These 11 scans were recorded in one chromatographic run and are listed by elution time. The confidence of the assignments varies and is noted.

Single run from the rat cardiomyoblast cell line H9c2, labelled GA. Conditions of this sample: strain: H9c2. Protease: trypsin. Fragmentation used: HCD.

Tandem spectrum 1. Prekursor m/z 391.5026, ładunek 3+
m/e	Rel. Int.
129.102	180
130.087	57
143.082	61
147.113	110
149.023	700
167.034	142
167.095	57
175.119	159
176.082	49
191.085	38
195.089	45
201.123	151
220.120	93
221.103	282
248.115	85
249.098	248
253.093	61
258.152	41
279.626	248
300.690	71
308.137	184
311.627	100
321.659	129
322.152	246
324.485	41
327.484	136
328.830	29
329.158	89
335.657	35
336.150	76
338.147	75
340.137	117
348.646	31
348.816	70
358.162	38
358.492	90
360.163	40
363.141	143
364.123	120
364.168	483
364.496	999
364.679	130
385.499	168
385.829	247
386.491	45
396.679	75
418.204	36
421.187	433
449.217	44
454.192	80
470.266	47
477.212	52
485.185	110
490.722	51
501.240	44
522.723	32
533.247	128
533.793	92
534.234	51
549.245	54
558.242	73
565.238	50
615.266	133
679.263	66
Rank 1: QHDLGHM[+31.9898]M[+15.9949]R
How sure: 90%
Modified residues: dioxidation on M7 and oxidation on M8
Error: -0.2 ppm
Explained intensity: 44%
Observed mass: 1171.486 Da
Residues whose order the peaks leave open: none
Fragment matches: y3-CH4SO 421.187 | b2-NH3 249.098 | y4-CH4SO++ 279.626 | precursor-NH3+++ 385.829 | y2 322.152 | y5-CH4SO++ 308.137 | precursor-H2O+++ 385.499 | y1 175.119 | b3-H2O 363.141 | y5-CH4SO 615.266 | y6-CH4SO++ 364.679 | b5-H2O 533.247 | b3-NH3 364.123 | y5++ 340.137 | y3 485.185 | y4++ 311.627 | b2-H2O 248.115 | y7++ 454.192 | b6-NH3++ 336.150 | y6++ 396.679 | y4-CH4SO 558.242 | y8+++ 348.816 | y5 679.263 | b4-NH3 477.212 | y8-CH4SO++ 490.722 | b5-NH3 534.234 | b6-H2O++ 335.657 | y8++ 522.723

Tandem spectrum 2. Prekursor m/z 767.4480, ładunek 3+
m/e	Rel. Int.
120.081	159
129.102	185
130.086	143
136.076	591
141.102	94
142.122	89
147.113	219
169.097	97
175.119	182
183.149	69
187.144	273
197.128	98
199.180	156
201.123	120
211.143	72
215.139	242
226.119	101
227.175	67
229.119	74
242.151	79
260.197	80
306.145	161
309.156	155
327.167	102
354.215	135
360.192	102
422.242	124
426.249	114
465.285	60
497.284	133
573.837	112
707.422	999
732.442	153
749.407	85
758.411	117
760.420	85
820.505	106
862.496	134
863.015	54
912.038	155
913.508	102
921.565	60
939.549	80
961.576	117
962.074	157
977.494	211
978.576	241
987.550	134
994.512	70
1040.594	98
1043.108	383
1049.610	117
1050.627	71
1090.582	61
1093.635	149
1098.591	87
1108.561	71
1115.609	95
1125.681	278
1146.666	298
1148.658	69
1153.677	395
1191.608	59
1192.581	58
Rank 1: ITYVVRPGPGLPAGTLPLAGPPR picked at isotope +1
How sure: 99%
Modified residues: none
Explained intensity: 69%
Observed mass: 2299.322 Da (M+1 peak)
Residues whose order the peaks leave open: P7-G10, P17-L18, G20-P22
Fragment matches: y7 707.422 | immonium Y 136.076 | b11 1153.677 | y21++ 1043.108 | y12 1146.666 | a11 1125.681 | a2 187.144 | b2 215.139 | y10 978.576 | y1 175.119 | y20++ 13C 962.074 | internal PGPG 309.156 | y19++ 912.038 | b6 732.442 | y22++ 1093.635 | y7++ 354.215 | y18++ 862.496 | y5 497.284 | internal PGPGL 422.242 | y20++ 961.576 | y11 1049.610 | y4 426.249 | y12++ 573.837 | y8 820.505 | internal PAGT 327.167 | b3-H2O 360.192 | internal PAG 226.119 | b2-H2O 197.128 | b10 1040.594 | internal PA 169.097 | internal PA-CO 141.102 | internal LAG 242.151 | internal LP 211.143 | internal LP-CO 183.149 | y9 921.565

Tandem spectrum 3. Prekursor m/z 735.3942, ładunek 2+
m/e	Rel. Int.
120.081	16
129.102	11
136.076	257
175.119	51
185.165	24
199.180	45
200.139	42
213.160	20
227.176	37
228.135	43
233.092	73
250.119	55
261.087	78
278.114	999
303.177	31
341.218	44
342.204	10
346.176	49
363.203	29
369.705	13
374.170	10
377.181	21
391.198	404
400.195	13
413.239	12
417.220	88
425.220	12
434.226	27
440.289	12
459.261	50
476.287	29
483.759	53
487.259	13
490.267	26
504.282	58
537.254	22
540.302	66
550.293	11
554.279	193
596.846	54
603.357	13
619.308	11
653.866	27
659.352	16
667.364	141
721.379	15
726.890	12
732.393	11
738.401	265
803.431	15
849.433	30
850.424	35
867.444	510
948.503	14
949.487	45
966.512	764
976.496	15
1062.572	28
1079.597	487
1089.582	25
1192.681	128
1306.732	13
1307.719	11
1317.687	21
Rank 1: YNIIVEALHNQR
How sure: 99%
Modified residues: none
Error: -3.3 ppm
Explained intensity: 94%
Observed mass: 1468.774 Da
Residues whose order the peaks leave open: none
Fragment matches: b2 278.114 | y8 966.512 | y7 867.444 | y9 1079.597 | b3 391.198 | y6 738.401 | immonium Y 136.076 | y4 554.279 | y5 667.364 | y10 1192.681 | y3 417.220 | b2-NH3 261.087 | y9++ 540.302 | b4 504.282 | a2 250.119 | y10++ 596.846 | y8++ 483.759 | y1 175.119 | internal II-CO 199.180 | y8-NH3 949.487 | internal NII 341.218 | internal NI 228.135 | internal NI-CO 200.139 | internal II 227.176 | y7-NH3 850.424 | y2 303.177 | y7-H2O 849.433 | a3 363.203 | a4 476.287 | y9-NH3 1062.572 | y11++ 653.866 | y7++ 434.226 | internal IV-CO 185.165 | y4-NH3 537.254 | internal IV 213.160 | b7 803.431 | y6-NH3 721.379 | y8-H2O 948.503 | y3-NH3 400.195 | y6++ 369.705 | b4-NH3 487.259 | b5 603.357 | y11 1306.732 | precursor-NH3++ 726.890 | internal IVEA 413.239 | y7-H2O++ 425.220 | internal NIIV 440.289 | b6 732.393 | b3-NH3 374.170 | internal IVE 342.204

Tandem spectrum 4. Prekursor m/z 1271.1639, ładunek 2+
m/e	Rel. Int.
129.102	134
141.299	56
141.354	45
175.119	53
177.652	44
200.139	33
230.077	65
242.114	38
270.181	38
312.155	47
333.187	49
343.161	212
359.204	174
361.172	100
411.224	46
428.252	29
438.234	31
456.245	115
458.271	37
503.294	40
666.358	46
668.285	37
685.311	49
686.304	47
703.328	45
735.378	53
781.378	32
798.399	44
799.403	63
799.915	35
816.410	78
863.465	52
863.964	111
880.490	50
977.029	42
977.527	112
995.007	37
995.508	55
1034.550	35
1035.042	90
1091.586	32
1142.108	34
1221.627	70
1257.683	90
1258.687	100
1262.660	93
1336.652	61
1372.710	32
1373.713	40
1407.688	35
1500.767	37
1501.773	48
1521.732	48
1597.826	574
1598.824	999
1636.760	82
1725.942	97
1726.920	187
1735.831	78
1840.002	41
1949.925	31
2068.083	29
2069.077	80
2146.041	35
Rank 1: STATINN[+0.9840]IKPGADYTITLYAVTGR
How sure: 60%
Runners-up: STATIN[+0.9840]NIKPGADYTITLYAVTGR, 40%
Same sequence; the site is what is uncertain.
Observed mass: 2540.313 Da
Fragment matches (best match): y15 13C 1598.824 | y15 1597.826 | b4-H2O 343.161 | b5-H2O 456.245 | y18++ 977.527 | b4 361.172 | y11 13C 1258.687 | y16 1725.942 | precursor-NH3++ 1262.660 | y11 1257.683 | b8 816.410 | internal NN[+0.9840] 230.077 | y15++ 799.403 | y1 175.119 | y16++ 863.465 | y8 880.490 | b7-H2O 685.311 | y3 333.187 | y14 13C 1501.773 | b7-NH3 686.304 | y6 666.358 | b7 703.328 | b8-H2O 798.399 | y12 13C 1373.713 | y5 503.294 | b3-H2O 242.114 | y14 1500.767 | y19++ 1034.550 | y12 1372.710 | y19 2068.083

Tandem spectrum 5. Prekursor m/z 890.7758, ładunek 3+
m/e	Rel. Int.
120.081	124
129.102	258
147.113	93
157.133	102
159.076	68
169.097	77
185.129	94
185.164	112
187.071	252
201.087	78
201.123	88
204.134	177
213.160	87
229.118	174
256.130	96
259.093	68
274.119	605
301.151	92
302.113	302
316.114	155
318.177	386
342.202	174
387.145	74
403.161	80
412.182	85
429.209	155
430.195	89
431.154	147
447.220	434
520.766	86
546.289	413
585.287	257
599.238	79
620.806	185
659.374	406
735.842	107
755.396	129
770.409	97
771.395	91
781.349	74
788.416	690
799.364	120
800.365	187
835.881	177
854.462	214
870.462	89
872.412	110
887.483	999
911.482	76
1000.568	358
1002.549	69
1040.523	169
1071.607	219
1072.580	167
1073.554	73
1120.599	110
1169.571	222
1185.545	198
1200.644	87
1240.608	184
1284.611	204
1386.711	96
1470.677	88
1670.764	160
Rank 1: N[-17.0265]GFEPASLKEEVGEEAIVELVENGK
How sure: 70%
Runners-up: something else, 30%
Observed mass: 2669.306 Da
Fragment matches: y8 887.483 | y7 788.416 | a3 274.119 | y4 447.220 | y5 546.289 | y6 659.374 | y3 318.177 | y9 1000.568 | b3 302.113 | y1-H2O 129.102 | internal GE 187.071 | y10 1071.607 | b12 1284.611 | b11 1185.545 | b15++ 800.365 | y2 204.134 | b16++ 835.881 | internal IVE 342.202 | internal EV 229.118 | b16 1670.764 | y4-H2O 429.209 | internal GEE 316.114 | b4 431.154 | immonium F 120.081 | b8 799.364 | internal IV-CO 185.164 | b14++ 735.842 | internal AI-CO 157.133 | y7-H2O 770.409 | y13 1386.711 | internal PAS 256.130 | internal AI 185.129 | y1 147.113 | y3-NH3 301.151 | y7-NH3 771.395 | y8-NH3 870.462 | y4-NH3 430.195 | internal SL 201.123 | b14 1470.677 | internal IV 213.160 | y11 1200.644 | a4 403.161 | internal EA 201.087 | internal PA 169.097 | b8-H2O 781.349 | internal AS 159.076 | internal EE 259.093

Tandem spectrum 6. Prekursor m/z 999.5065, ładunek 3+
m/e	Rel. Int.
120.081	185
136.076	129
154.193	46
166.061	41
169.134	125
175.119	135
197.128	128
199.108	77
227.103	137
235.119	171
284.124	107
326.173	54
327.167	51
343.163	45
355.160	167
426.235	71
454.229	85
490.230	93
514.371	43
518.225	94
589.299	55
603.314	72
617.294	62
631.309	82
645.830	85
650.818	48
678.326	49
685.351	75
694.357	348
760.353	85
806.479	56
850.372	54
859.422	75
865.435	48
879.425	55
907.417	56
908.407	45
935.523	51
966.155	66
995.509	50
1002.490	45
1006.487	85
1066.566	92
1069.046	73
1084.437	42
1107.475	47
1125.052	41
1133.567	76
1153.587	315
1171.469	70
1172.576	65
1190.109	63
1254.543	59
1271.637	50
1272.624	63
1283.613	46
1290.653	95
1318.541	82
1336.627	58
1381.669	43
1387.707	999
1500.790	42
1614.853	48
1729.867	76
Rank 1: VPEGAYLEFFIDNIPHSMEYEILIR picked at isotope +1
How sure: 99%
Modified residues: none
Explained intensity: 79%
Observed mass: 2995.498 Da (M+1 peak)
Residues whose order the peaks leave open: V1-P2, G4-A5, F10-I11, Y20-E21
Fragment matches: y11 1387.707 | y11++ 694.357 | y9 1153.587 | immonium F 120.081 | internal PH 235.119 | internal PEGA 355.160 | internal PE 227.103 | y1 175.119 | immonium Y 136.076 | b2 197.128 | a2 169.134 | internal PEG 284.124 | y10 1290.653 | internal PEGAY 518.225 | internal FIDN 490.230 | y8 1066.566 | b9 1006.487 | b5 454.229 | y10++ 645.830 | internal PEGAYL 631.309 | internal PE-CO 199.108 | y14 1729.867 | y18++ 1133.567 | y11-H2O++ 685.351 | b8 859.422 | y17++ 1069.046 | a5 426.235 | y19++ 1190.109 | b6 617.294 | y6 806.479 | a6 589.299 | b3 326.173 | y7 935.523 | y16++ 995.509 | y20++ 1271.637 | y14++ 865.435 | internal IDN 343.163 | b12 1381.669 | y4 514.371 | y12 1500.790 | y18-NH3++ 1125.052

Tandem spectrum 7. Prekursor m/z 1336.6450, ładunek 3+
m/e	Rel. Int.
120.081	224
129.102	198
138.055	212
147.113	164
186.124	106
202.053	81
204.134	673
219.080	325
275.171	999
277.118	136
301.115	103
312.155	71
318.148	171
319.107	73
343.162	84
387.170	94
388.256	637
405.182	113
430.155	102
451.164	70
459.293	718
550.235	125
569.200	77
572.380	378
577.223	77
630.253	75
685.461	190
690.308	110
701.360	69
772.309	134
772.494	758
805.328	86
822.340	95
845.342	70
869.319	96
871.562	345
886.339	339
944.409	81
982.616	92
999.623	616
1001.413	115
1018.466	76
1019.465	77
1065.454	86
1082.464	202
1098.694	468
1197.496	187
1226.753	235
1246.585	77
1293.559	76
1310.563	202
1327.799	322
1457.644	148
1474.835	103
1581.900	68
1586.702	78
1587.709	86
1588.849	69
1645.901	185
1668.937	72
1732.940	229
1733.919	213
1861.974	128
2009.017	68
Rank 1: AMVSYGM[+31.9898]NPVDLFEANDLFESGNM[+15.9949]TQVQVSLLALAGK
How sure: 45%
Runners-up: AM[+31.9898]VSYGMNPVDLFEANDLFESGNM[+15.9949]TQVQVSLLALAGK, 40%; something else, 15%
Same sequence; the site is what is uncertain.
Observed mass: 4006.913 Da
Fragment matches (best match): y3 275.171 | y8 772.494 | y5 459.293 | y2 204.134 | y4 388.256 | y10 999.623 | y11 1098.694 | y6 572.380 | y9 871.562 | b8 886.339 | y13 1327.799 | y12 1226.753 | y17 1732.940 | immonium F 120.081 | b10 1082.464 | b12 1310.563 | y1-H2O 129.102 | y7 685.461 | b11 1197.496 | y16 1645.901 | internal MVS 318.148 | y1 147.113 | b13 1457.644 | internal FE 277.118 | b7 772.309 | y18 1861.974 | y2-H2O 186.124 | y14 1474.835 | internal AND 301.115 | internal EAND 430.155 | b8-NH3 869.319 | b14 13C 1587.709 | internal NDL 343.162 | b14 1586.702 | b12-NH3 1293.559 | internal GNM[+15.9949] 319.107 | y17-CH4SO 1668.937 | internal PVD 312.155 | y16-CH4SO 1581.900

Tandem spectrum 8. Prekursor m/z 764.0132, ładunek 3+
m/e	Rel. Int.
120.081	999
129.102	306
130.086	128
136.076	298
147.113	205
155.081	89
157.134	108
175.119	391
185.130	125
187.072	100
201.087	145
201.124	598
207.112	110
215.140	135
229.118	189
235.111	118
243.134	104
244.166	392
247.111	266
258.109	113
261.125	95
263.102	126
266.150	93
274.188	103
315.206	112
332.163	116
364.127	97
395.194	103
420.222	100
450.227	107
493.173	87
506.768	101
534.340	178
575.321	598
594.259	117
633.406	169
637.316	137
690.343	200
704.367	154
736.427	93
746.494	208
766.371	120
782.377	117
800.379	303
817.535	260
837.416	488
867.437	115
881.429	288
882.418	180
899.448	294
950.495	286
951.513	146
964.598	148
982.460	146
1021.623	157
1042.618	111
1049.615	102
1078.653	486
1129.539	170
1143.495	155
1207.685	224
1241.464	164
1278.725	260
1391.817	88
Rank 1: S[+79.9663]PVELEEDFDVIFDPYAPK
How sure: 98%
Modified residues: phosphorylation on S1
Error: +2.1 ppm
Explained intensity: 40%
Observed mass: 2289.018 Da
Residues whose order the peaks leave open: S1-V3, L5-D10, P15-Y16
Fragment matches: immonium F 120.081 | y5 575.321 | y7 837.416 | y2 244.166 | y1-H2O 129.102 | immonium Y 136.076 | y8 950.495 | y1 147.113 | y6 690.343 | b10 1241.464 | b10-H3PO4 1143.495 | b6-H3PO4 637.316 | y1-NH3 130.086 | b7-H3PO4 766.371 | internal PYA 332.163 | y3 315.206 | b4-H3PO4 395.194 | b3 364.127 | b3-H3PO4 266.150 | b4 493.173

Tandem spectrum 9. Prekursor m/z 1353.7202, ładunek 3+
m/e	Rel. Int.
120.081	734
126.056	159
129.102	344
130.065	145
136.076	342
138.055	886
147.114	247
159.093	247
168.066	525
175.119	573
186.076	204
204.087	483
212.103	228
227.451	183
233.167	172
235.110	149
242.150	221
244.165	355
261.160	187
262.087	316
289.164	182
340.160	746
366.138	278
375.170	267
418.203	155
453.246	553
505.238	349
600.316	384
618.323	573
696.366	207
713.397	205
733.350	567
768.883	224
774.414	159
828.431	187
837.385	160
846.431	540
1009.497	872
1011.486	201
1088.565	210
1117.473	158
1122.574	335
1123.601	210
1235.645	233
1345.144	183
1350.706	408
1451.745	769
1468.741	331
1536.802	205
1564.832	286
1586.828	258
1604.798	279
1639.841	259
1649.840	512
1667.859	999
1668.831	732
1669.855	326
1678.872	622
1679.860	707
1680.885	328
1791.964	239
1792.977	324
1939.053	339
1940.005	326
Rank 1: NMLVLNLSHNSIDTIPNQLFINLTDLLYLDLSENR picked at isotope +3
How sure: 55%
Runners-up: NMLVLNLSHN[+0.9840]SIDTIPNQLFINLTDLLYLDLSENR picked at isotope +2, 10%; NMLVLNLSHNSIDTIPN[+0.9840]QLFINLTDLLYLDLSENR picked at isotope +2, 10%; something else, 25%
The 1 Da shift has two readings: isotope or deamidation.
Observed mass: 4058.139 Da (M+3 peak)
Fragment matches (best match): y8 1009.497 | b13 1451.745 | internal PNQ 340.160 | immonium F 120.081 | y14 1678.872 | y1 175.119 | y5 618.323 | y6 733.350 | internal IPNQ 453.246 | y7 846.431 | y11 1350.706 | y5-H2O 600.316 | y4 505.238 | immonium Y 136.076 | y16 1939.053 | y9 1122.574 | y15 13C 1792.977 | y13 1564.832 | y15 1791.964 | y10 1235.645 | internal PNQLFI 713.397 | y7-H2O 828.431 | y2 289.164 | y13-NH3++ 774.414 | y3 418.203

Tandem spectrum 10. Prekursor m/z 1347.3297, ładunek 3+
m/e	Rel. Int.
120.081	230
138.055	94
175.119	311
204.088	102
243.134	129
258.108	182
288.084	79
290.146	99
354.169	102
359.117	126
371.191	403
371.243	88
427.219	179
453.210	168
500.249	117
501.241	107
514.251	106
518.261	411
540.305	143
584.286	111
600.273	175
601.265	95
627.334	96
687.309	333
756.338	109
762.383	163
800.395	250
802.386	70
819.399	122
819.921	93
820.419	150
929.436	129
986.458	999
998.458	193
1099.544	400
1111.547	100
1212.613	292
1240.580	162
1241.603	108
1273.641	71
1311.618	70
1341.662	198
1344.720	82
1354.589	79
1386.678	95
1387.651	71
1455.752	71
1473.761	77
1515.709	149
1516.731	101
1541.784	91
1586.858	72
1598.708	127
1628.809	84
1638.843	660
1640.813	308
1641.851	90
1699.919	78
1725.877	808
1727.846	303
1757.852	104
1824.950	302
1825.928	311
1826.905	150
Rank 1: QELFPFGPGQGDLELEAGDDVVSPSLELIGELSFYDR picked at isotope +1
How sure: 99%
Modified residues: none
Explained intensity: 72%
Observed mass: 4038.967 Da (M+1 peak)
Residues whose order the peaks leave open: Q1-E2, P5-F6, P8-L13, A17-V21, S25-L26
Fragment matches: y8 986.458 | y15 1725.877 | y14 1638.843 | b4 518.261 | b3 371.191 | y9 1099.544 | y5 687.309 | y1 175.119 | y16 1824.950 | y10 1212.613 | y6 800.395 | immonium F 120.081 | y11 1341.662 | b2 258.108 | internal PSLE 427.219 | y4 600.273 | y3 453.210 | b6 762.383 | y14++ 13C 820.419 | b14 1515.709 | internal PSLEL 540.305 | y7 929.436 | internal EL 243.134 | internal AGDD 359.117 | b7 819.399 | b4-H2O 500.249 | internal PFGPGQ 584.286 | b4-NH3 501.241 | b16 1757.852 | b3-NH3 354.169 | y2 290.146 | b13 1386.678 | y14++ 819.921 | y13 1541.784 | b15 1628.809 | internal GDD 288.084 | b7-NH3 802.386

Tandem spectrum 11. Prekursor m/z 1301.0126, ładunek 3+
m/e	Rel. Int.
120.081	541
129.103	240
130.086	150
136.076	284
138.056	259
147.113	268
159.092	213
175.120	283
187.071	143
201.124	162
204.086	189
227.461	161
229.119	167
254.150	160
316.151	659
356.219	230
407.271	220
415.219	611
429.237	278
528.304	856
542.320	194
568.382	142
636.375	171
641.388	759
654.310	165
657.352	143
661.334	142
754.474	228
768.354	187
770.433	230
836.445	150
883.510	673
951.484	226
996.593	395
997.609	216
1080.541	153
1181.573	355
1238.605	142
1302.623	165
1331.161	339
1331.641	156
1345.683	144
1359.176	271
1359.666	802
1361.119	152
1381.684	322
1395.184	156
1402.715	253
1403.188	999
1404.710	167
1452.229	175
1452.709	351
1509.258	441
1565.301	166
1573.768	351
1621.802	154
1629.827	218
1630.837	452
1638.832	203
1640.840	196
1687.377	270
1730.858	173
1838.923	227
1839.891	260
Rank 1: TDVVLILELVSGGELFDFLAEKESLTEDEATQFLK picked at isotope +2
How sure: 99%
Modified residues: none
Explained intensity: 49%
Observed mass: 3900.016 Da (M+2 peak)
Residues whose order the peaks leave open: T1-V3, V10-S11, G12-L19, A20-E21, K22-E23, S24-L25, E29-A30, T31-Q32, F33-L34
Fragment matches: b5 528.304 | b6 641.388 | b8 883.510 | b3 316.151 | b4 415.219 | immonium F 120.081 | b9 996.593 | y10 1181.573 | y12 1381.684 | internal ELVS 429.237 | y24++ 1359.176 | y1 147.113 | y1-H2O 129.103 | internal ILE 356.219 | b7 754.474 | y16 1838.923 | y8 951.484 | y3 407.271 | y29++ 1629.827 | y14 1638.832 | y26++ 1452.229 | y5 636.375 | internal SL 201.124 | y14-NH3 1621.802 | y9 1080.541 | y7 836.445 | y1-NH3 130.086 | internal GE 187.071